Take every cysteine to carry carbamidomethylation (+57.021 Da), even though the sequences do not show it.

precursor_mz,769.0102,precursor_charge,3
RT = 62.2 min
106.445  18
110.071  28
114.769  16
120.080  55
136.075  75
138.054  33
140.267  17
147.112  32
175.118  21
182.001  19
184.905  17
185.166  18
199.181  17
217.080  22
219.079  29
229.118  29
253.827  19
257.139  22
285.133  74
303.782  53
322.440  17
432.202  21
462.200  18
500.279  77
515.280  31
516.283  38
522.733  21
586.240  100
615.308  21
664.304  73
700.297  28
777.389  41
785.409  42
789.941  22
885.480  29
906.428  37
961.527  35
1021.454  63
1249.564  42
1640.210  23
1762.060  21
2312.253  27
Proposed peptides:
1) FHFGDHSDIDLDEITQEMR [0.99]
PTMs: none | Monoisotopic mass: 2304.0117 Da | Mass error: -1.3 ppm | Matched intensity: 44% | Cleavages seen: 9 of 18 | Measured neutral mass: 2304.009 Da | Residues whose order the peaks leave open: F1-H2, G4-I9, T15-M18
Marked peaks:
* 110.071 = immonium H
* 120.080 = immonium F
* 175.118 = y1
* 229.118 = DI internal
* 257.139 = a2
* 285.133 = b2
* 432.202 = b3
* 586.240 = b10(2+)
* 664.304 = y5
* 700.297 = b12(2+)
* 777.389 = y6
* 906.428 = y7
* 1021.454 = y8
* 1249.564 = y10

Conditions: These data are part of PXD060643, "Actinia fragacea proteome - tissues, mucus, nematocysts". The sample was sourced from Actinia fragacea. Conditions of this sample: extract: SDT buffer protein extract, trypsin digest. Proteolysis was carried out with trypsin. Tandem mass spectra were obtained on Q Exactive HF by means of HCD fragmentation.